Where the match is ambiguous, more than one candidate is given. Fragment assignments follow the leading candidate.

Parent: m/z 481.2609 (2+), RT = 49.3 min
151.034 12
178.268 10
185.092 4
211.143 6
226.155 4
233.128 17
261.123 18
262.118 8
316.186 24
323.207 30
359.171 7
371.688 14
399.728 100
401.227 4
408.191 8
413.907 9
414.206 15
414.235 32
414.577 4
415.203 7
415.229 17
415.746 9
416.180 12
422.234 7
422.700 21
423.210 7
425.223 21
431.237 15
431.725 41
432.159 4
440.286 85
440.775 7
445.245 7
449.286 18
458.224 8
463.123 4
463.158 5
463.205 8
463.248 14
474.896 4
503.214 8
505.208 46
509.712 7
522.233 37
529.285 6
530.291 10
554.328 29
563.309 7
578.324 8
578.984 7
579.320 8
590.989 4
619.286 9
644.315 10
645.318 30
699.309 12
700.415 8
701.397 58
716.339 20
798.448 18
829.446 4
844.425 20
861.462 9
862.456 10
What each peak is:
| m/z | ion |
|---|---|
| 440.29 | y4 |
| 554.33 | y5 |
| 701.40 | y6 |
| 798.45 | y7 |
| 399.73 | y7²⁺ |
| 261.12 | b2 |
| 408.19 | b3 |
| 522.23 | b4 |
| 619.29 | b5 |
| 716.34 | b6 |
| 505.21 | b4-NH3 |
| 699.31 | b6-NH3 |
| 414.21 | b7-NH3²⁺ |
| 233.13 | a2 |
| 226.16 | internal-PK |
| 262.12 | internal-FN |
| 323.21 | internal-PPK |
| 359.17 | internal-PFN |
Peptide call: YPFNPPKV (99%)
Modifications: none | Calculated mass: 960.5069 Da | Precursor error: +0.4 ppm | Intensity explained: 51% | Bond coverage: 6 of 7 | Source protein: Ubiquitin-conjugating enzyme E2 K (UBE2K, P61086) | Residues: 66-73 | Taxon: Homo sapiens | Order taken from the database: K7-V8

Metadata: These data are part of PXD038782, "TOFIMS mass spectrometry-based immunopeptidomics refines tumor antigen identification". Taxon: Homo sapiens. Recorded for this sample: extract: HLA ligand immunoaffinity purification; method: Orbitrap Fusion Lumos DDA. The workflow contained no protease digestion step. Fragmentation: CID.